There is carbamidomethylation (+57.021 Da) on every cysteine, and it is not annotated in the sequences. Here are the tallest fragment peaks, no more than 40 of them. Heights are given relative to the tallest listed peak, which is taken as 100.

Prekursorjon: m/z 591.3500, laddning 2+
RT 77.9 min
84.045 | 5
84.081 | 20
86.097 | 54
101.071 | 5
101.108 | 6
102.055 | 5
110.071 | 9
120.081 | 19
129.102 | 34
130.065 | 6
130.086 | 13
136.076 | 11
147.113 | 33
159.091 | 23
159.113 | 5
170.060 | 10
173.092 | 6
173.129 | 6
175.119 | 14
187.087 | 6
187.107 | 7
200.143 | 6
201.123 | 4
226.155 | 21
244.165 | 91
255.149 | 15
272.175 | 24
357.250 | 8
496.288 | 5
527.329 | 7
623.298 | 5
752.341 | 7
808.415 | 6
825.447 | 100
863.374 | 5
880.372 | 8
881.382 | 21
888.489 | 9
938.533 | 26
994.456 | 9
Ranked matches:
1. RPELITDIPK: 90%
Modified residues: none | Theoretical neutral mass: 1180.6816 Da | Precursor mass error: +3.3 ppm | Share of listed intensity explained: 63% | Bonds covered: 4 of 9 | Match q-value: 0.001 | Taxon: Caenorhabditis elegans | Neutral mass: 1180.685 Da | Order not shown by the fragments: R1-L4, I5-D7
Matched peaks: 147.113 [y1]; 244.165 [y2]; 357.250 [y3]; 496.288 [b4]; 825.447 [b7]; 938.533 [b8]; 129.102 [y1-H2O]; 130.086 [y1-NH3]; 226.155 [y2-H2O]; 808.415 [b7-NH3]; 84.045 [immonium E-H2O]; 84.081 [immonium K-NH3]; 86.097 [immonium L/I]; 101.108 [immonium K]; 102.055 [immonium E]

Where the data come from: Species in the dataset: Caenorhabditis elegans and Homo sapiens. The proteins were cleaved with trypsin. Note that the data were acquired on Q Exactive HF with HCD fragmentation.